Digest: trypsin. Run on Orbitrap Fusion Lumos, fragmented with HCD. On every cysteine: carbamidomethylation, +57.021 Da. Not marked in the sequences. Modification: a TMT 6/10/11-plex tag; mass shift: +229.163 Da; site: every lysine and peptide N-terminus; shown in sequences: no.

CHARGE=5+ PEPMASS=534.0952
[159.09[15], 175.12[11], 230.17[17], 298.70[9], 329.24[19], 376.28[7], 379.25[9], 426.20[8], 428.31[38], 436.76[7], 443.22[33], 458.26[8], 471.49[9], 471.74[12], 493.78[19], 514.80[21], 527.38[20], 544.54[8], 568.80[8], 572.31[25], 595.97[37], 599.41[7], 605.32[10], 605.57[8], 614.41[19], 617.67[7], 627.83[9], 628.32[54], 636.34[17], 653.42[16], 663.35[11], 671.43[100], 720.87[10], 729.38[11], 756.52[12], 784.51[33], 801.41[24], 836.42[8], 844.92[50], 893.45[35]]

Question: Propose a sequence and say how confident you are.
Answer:
1. VVVSGLPPSGSWQDLKDHMR, 99%

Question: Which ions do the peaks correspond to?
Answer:
159.09  immonium W
175.12  y1
230.17  intact tag
329.24  b1
426.20  int PPSGS
428.31  b2
443.22  y3
458.26  y5^2
514.80  y6^2
527.38  b3
572.31  y7^2
595.97  y13^3
614.41  b4
627.83  y8-17^2
628.32  y14^3
636.34  y8^2
653.42  b5-18
671.43  b5
720.87  y9-17^2
729.38  y9^2
756.52  a6
784.51  b6
801.41  y11^2
836.42  y12-17^2
844.92  y12^2
893.45  y13^2

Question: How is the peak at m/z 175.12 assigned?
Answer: m/z 175.12 is assigned as y1, that is, the last residue (R), charge 1+.